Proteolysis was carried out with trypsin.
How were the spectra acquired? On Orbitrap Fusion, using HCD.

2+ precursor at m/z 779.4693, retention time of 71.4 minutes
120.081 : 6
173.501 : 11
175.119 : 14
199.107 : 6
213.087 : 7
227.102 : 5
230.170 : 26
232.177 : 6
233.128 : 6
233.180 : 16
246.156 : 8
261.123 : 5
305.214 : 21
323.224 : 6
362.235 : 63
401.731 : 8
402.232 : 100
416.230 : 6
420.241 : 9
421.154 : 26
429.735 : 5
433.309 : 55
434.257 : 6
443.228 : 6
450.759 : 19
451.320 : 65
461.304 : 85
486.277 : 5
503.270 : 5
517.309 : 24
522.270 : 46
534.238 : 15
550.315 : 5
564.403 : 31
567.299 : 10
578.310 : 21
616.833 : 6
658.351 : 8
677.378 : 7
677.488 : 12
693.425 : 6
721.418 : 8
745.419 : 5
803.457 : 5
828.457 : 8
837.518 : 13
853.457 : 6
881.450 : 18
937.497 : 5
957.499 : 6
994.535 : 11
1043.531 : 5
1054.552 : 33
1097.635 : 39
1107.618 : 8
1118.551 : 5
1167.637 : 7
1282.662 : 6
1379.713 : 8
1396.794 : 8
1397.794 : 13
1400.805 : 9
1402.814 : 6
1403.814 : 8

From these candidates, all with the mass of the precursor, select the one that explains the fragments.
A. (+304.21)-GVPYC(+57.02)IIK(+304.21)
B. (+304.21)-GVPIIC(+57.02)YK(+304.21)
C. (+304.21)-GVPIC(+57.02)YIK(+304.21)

Selected: A, (+304.21)-GVPYC(+57.02)IIK(+304.21).

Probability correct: 99%
Fragment ions: 451.320 [y_1] | 564.403 [y_2] | 677.488 [y_3] | 837.518 [y_4] | 1097.635 [y_6] | 362.235 [b_1] | 461.304 [b_2] | 721.418 [b_4] | 881.450 [b_5] | 994.535 [b_6] | 1107.618 [b_7] | 433.309 [a_2] | 693.425 [a_4] | 853.457 [a_5] | 421.154 [internal PYC(+57.02)] | 534.238 [internal PYC(+57.02)I] | 305.214 [intact tag]